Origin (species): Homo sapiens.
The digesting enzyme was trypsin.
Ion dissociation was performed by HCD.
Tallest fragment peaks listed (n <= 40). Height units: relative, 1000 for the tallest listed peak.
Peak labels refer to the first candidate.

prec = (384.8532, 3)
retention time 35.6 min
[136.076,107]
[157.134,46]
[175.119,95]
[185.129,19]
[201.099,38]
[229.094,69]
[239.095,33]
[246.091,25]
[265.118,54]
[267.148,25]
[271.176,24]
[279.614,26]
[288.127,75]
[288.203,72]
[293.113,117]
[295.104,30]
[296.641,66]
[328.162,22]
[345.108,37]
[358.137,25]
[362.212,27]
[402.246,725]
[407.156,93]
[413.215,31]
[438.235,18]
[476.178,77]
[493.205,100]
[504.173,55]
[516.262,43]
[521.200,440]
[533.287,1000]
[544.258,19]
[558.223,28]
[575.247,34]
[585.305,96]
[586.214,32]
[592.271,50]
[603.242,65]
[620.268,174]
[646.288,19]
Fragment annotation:
175.119 → y1 +R
288.203 → y2 +I
402.246 → y3 +N
533.287 → y4 +M
267.148 → y4 2+
293.113 → b2 +YE
407.156 → b3 +N
521.200 → b4 +N
620.268 → b5 +V
271.176 → y2-NH3
516.262 → y4-NH3
504.173 → b4-NH3
603.242 → b5-NH3
265.118 → a2
493.205 → a4
592.271 → a5
201.099 → int. NN-CO
229.094 → int. NN
246.091 → int. MN
328.162 → int. NNV
358.137 → int. ENN
136.076 → imm Y
Interpretation: YENNVMNIR
Estimated probability: 99%
Explained intensity: 83%
Backbone bonds with an ion: 7 of 8
Observed mass: 1151.538 Da